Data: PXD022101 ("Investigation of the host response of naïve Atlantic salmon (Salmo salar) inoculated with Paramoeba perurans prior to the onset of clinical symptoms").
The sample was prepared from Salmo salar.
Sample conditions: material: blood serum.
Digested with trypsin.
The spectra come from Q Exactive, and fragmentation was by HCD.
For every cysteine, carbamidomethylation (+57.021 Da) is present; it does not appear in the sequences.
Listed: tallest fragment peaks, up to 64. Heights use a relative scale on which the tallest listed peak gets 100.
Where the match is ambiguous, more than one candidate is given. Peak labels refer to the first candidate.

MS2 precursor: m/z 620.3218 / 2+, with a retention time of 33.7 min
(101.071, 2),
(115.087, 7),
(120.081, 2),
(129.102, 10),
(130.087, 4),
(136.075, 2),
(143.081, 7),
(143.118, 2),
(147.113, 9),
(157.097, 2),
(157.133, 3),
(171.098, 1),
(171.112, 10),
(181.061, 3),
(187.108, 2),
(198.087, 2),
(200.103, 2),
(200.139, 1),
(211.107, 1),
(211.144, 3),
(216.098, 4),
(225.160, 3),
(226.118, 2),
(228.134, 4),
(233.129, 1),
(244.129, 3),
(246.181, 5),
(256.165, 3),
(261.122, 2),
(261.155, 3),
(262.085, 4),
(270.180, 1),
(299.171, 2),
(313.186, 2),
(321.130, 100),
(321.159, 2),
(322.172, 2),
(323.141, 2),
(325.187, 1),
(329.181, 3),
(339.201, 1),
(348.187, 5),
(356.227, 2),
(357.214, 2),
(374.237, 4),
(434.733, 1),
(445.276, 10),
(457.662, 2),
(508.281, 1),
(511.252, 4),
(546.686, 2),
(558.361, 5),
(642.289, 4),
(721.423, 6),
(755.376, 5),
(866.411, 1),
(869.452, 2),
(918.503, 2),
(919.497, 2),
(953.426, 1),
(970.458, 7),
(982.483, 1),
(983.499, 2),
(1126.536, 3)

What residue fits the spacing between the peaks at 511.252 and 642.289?
The residue matching the gap of 131.037 is methionine (M), residue mass 131.040.

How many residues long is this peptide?
The peptide has 11 residues.

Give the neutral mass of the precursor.
1238.629 Da = 2 × (m/z − 1.00728).

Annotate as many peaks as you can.
imm. Q 101.071 | y1-H2O 129.102 | y1-NH3 130.087 | imm. Y 136.075 | a2 143.118 | y1 147.113 | b2 171.112 | y2-NH3 244.129 | y2 261.155 | b3 270.180 | internal SQL 329.181 | b4-H2O 339.201 | y3 348.187 | b4 357.214 | y4 511.252 | y5 642.289 | y6 755.376 | y7-NH3 866.411 | y8 970.458

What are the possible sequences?
IGVSQLMYSNK (0.99)
Probable second peptide in the scan: AALNM[Oxidation]YIAQVK/2 at m/z 619.33, with b2 143.081 | y2 246.181 | b3 256.165 | y3 374.237 | y4 445.276 | y5 558.361 | y6 721.423